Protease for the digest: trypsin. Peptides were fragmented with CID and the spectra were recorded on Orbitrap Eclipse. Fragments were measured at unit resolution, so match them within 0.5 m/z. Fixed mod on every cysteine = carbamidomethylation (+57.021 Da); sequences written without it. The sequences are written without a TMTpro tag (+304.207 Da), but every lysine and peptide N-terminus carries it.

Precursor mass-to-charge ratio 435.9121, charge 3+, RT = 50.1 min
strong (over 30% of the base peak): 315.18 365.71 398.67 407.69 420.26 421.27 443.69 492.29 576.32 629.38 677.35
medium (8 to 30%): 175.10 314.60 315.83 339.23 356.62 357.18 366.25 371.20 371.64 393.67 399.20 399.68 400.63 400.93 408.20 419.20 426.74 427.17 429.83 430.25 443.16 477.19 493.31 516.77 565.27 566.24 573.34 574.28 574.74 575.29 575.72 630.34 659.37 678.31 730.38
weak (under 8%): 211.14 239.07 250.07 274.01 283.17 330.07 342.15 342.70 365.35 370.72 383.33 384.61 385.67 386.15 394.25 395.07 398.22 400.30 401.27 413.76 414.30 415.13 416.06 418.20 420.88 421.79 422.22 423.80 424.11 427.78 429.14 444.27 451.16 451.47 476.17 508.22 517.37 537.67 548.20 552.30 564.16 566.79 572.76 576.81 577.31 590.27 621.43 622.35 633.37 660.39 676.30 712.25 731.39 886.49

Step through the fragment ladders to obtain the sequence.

Precursor neutral mass is 1304.714 Da (m/z 435.9121, charge state 3+).

y ladder as read from the C-terminus, with water plus a proton (19.018) as the base:
y1 175.10: +156.08 = R
y3 421.27: +246.17 = a gap that fits D + M, or F + V, or M(+15.99) + V (order open)
y4 492.29: +71.02 = A
y5 629.38: +137.09 = H
y6 730.38: +101.00 = T
y? 886.49: +156.11 = a gap that fits R, or G + V (order open)
The whole peptide (MH+) lies 419.23 above the last y ion, matching D with the terminal +304.21

b ladder from the N-terminus, baseline proton = 1.007:
b1 420.26: +419.25 = D with the terminal +304.21
b2 477.19: +56.93 = G
b3 576.32: +99.13 = V
b4 677.35: +101.03 = T

Partial sequence: DGVTHA(246.17 Da)R.

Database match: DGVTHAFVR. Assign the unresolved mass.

- FV: calculated 246.137, observed 246.17
The peptide's calculated mass is 1304.716 Da.

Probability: 0.99
Annotated peaks: 175.10 (y1) | 421.27 (y3) | 492.29 (y4) | 629.38 (y5) | 315.18 (y5++) | 730.38 (y6) | 365.71 (y6++) | 886.49 (y8) | 420.26 (b1) | 477.19 (b2) | 576.32 (b3) | 677.35 (b4) | 339.23 (b4++) | 407.69 (b5++) | 443.16 (b6++) | 516.77 (b7++) | 566.24 (b8++) | 659.37 (b4-H2O) | 398.67 (b5-H2O++) | 430.25 (parent-H2O+++) | 493.31 (y4 M+1) | 630.34 (y5 M+1) | 660.39 (b4-H2O M+1) | 678.31 (b4 M+1) | 731.39 (y6 M+1)